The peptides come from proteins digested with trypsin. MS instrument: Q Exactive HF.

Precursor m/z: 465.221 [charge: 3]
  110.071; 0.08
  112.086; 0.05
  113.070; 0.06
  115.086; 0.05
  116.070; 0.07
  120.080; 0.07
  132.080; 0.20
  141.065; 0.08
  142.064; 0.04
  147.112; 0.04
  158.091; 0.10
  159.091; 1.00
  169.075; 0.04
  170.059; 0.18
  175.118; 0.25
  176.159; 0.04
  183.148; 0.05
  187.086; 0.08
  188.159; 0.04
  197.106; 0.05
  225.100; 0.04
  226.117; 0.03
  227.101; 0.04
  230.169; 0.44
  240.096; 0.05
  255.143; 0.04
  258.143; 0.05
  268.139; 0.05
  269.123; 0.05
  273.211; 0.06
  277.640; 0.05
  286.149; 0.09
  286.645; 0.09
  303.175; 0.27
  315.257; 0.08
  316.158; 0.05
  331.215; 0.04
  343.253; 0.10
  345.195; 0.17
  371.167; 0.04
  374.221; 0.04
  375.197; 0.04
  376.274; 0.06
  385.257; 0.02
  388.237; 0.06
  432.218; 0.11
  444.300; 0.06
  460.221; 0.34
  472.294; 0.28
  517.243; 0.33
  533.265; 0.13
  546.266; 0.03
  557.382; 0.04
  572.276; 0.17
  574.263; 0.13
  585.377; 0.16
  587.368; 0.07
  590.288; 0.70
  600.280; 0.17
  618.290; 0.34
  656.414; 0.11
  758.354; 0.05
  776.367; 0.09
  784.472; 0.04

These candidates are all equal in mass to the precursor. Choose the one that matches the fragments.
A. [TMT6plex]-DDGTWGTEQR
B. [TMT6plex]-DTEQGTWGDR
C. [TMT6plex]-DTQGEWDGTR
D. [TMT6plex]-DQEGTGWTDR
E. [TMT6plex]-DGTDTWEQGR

[TMT6plex]-DDGTWGTEQR, option A. b and y ions that find a matching peak: 10 for A, 2 for B, 2 for C, 2 for D and 4 for E.

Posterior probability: 99%
Annotated peaks: 175.118 [y1 +R] | 303.175 [y2 +Q] | 432.218 [y3 +E] | 533.265 [y4 +T] | 590.288 [y5 +G] | 776.367 [y6 +W] | 345.195 [b1 +[TMT6plex]-D] | 460.221 [b2 +D] | 517.243 [b3 +G] | 618.290 [b4 +T] | 158.091 [y1-17] | 286.149 [y2-17] | 572.276 [y5-18] | 286.645 [y5-18^2] | 758.354 [y6-18] | 600.280 [b4-18] | 112.086 [immonium R-17] | 159.091 [immonium W] | 230.169 [tag ion]